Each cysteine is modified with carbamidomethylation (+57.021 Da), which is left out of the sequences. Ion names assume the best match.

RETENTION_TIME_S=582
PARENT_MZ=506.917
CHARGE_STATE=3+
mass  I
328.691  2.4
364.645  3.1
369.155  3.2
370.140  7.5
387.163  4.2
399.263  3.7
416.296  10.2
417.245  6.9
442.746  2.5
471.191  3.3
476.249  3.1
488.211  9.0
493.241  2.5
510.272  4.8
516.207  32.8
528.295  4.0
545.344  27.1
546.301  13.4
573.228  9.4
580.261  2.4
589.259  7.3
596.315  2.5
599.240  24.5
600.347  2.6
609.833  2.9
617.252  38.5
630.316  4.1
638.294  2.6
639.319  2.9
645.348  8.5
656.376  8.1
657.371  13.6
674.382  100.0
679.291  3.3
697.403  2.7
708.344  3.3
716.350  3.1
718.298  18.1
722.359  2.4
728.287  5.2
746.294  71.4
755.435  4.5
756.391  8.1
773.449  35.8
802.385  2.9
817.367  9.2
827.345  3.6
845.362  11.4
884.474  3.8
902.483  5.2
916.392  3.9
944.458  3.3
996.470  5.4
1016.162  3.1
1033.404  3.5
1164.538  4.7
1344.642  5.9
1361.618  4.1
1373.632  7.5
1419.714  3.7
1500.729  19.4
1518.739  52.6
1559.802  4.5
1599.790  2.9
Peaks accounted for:
416.30	y3
545.34	y4
674.38	y5
773.45	y6
902.48	y7
387.16	b3
516.21	b4
617.25	b5
746.29	b6
845.36	b7
656.38	y5-H2O
328.69	y5-H2O(2+)
755.44	y6-H2O
884.47	y7-H2O
442.75	y7-H2O(2+)
369.16	b3-H2O
370.14	b3-NH3
599.24	b5-H2O
728.29	b6-H2O
364.65	b6-H2O(2+)
827.35	b7-H2O
488.21	a4
589.26	a5
718.30	a6
817.37	a7
1518.74	precursor
Matches:
* (+27.99)-RDSETEVEELRK, very likely
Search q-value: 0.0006
Residues whose order the peaks leave open: R1-S3, L10-K12

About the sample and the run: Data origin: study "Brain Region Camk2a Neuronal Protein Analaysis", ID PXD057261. Source species: Mus musculus. Brain tissue sonicated in urea/SDS lysis buffer, lipid and nucleic acid removal, pre-clearing, enrichment of azide-labelled proteins on DBCO agarose beads, digestion, desalting; nanoElute C18 25 cm, 32 min gradient, timsTOF Pro DDA-PASEF. Recorded for this sample: extract: BONCAT-labelled protein enrichment (DBCO beads). Protein cleavage by trypsin. The experiment used timsTOF Pro as its mass spectrometer.